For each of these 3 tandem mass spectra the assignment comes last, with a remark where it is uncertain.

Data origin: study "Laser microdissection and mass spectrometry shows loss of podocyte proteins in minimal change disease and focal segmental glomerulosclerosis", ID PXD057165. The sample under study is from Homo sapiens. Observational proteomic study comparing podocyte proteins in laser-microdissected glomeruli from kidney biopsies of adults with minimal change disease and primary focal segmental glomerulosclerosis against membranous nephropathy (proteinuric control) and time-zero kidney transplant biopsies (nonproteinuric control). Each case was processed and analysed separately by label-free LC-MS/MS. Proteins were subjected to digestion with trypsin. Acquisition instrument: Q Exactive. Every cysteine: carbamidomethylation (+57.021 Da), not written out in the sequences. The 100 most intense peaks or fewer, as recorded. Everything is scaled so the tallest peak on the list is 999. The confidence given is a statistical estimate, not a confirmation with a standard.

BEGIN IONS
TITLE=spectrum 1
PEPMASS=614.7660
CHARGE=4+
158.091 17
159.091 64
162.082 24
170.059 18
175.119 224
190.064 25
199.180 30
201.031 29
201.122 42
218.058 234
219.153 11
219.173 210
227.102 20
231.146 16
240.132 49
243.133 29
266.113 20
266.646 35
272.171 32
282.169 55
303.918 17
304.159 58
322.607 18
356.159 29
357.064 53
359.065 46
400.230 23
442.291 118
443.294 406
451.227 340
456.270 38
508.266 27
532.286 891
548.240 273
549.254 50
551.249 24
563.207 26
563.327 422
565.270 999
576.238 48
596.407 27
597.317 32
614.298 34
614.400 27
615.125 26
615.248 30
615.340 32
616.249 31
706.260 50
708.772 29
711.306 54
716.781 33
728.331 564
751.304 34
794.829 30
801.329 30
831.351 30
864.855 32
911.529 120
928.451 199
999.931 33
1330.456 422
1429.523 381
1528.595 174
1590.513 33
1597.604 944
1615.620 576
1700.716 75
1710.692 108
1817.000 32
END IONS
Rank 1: GCIEMDTLNEEVVSLYNFER + a calcium ion in place of two protons (+37.947 Da) (site open)
Confidence: 90%
Lower-ranked matches: none found
Fragment ions:
* 158.09 = y1-NH3
* 175.12 = y1
* 190.06 = a2
* 201.12 = internal-SL
* 218.06 = b2
* 243.13 = internal-IE
* 304.16 = y2
* 356.16 = y5-NH3^2
* 451.23 = y3
* 548.24 = y4-NH3
* 565.27 = y4
* 706.26 = b6
* 711.31 = y5-NH3
* 728.33 = y5
* 928.45 = y7
* 1330.46 = b11
* 1429.52 = b12
* 1528.60 = b13
* 1597.60 = b14-H2O
* 1615.62 = b14
* 1710.69 = b15-H2O

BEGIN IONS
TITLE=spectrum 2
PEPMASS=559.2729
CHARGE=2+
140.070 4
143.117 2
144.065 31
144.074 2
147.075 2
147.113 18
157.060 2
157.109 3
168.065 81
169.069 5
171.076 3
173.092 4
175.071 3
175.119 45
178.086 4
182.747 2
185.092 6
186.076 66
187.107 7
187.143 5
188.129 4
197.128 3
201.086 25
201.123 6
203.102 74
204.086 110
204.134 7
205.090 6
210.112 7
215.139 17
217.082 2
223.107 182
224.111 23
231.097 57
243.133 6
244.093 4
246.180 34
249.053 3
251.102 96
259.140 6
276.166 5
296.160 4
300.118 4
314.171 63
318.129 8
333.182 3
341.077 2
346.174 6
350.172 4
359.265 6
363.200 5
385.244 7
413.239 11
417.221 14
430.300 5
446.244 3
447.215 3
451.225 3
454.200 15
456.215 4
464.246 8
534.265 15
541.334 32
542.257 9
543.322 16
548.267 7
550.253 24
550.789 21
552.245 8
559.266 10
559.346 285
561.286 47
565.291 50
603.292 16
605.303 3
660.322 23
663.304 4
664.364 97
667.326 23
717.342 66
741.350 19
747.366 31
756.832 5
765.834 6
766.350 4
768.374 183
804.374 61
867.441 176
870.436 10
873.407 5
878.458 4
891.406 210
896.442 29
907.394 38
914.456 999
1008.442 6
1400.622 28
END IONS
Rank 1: SYVTTST(+203.08)R
Confidence: 40%
Lower-ranked matches: SYVTT(+203.08)STR (prob. 35%); SYVTTS(+203.08)TR (prob. 10%)
These differ only in where the modification sits.
Fragment ions, assuming the first:
* 157.11 = y1-H2O
* 175.12 = y1
* 223.11 = a2
* 224.11 = a2 iso1
* 251.10 = b2
* 350.17 = b3
* 548.27 = y3-H2O
* 667.33 = y4
* 768.37 = y5
* 867.44 = y6

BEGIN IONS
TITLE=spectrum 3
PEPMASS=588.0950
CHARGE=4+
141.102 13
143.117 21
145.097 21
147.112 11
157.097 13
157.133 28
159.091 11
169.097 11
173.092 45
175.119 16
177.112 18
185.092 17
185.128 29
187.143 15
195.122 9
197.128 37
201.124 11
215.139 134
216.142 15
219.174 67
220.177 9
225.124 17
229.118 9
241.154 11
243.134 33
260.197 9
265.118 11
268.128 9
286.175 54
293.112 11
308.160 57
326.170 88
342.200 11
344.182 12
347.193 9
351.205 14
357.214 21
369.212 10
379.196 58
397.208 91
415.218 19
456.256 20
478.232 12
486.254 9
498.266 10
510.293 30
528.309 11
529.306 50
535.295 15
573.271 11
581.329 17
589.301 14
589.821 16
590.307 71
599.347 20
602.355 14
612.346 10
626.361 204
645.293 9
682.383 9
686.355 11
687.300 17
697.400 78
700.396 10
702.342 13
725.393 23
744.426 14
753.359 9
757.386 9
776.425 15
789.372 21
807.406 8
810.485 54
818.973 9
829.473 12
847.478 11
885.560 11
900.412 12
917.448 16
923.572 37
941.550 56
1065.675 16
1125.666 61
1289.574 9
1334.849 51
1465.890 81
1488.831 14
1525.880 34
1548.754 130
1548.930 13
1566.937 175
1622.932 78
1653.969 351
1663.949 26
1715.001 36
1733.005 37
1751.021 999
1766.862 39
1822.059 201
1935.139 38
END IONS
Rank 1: unidentified